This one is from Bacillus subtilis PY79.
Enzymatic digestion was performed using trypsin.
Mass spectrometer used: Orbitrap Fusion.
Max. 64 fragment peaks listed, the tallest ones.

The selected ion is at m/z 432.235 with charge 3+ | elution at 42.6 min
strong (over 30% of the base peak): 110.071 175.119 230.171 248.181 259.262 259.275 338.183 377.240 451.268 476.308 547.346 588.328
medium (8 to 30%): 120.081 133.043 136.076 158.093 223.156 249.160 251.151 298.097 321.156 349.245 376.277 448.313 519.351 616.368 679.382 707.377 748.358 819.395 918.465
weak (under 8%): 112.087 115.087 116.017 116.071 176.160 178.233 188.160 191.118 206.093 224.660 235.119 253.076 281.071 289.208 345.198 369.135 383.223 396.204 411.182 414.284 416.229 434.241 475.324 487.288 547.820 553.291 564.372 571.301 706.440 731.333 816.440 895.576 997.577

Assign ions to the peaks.
175.119 [y(1)], 338.183 [y(2)], 451.268 [y(3)], 588.328 [y(4)], 748.358 [y(5)], 819.395 [y(6)], 918.465 [y(7)], 377.240 [b(1)], 476.308 [b(2)], 547.346 [b(3)], 707.377 [b(4)], 158.093 [y(1)-NH3], 321.156 [y(2)-NH3], 434.241 [y(3)-NH3], 571.301 [y(4)-NH3], 731.333 [y(5)-NH3], 349.245 [a(1)], 448.313 [a(2)], 519.351 [a(3)], 679.382 [a(4)], 223.156 [int(HL-CO)], 251.151 [int(HL)], 298.097 [int(C(+57.02)H)], 369.135 [int(AC(+57.02)H)], 411.182 [int(C(+57.02)HL)], 110.071 [Imm-H], 112.087 [Imm-R-NH3], 120.081 [Imm-F], 133.043 [Imm-C(cam)], 136.076 [Imm-Y], 230.171 [cleaved tag]

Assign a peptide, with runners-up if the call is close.
(+229.16)-FVAC(+57.02)HLYR
Match confidence: firm

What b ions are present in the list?
b1, b2, b3 and b4.

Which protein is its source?
Putative oligopeptide transport ATP-binding protein YkfD (ykfD, C0SP98), residues 313 to 320.

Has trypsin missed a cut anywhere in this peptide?
No, none.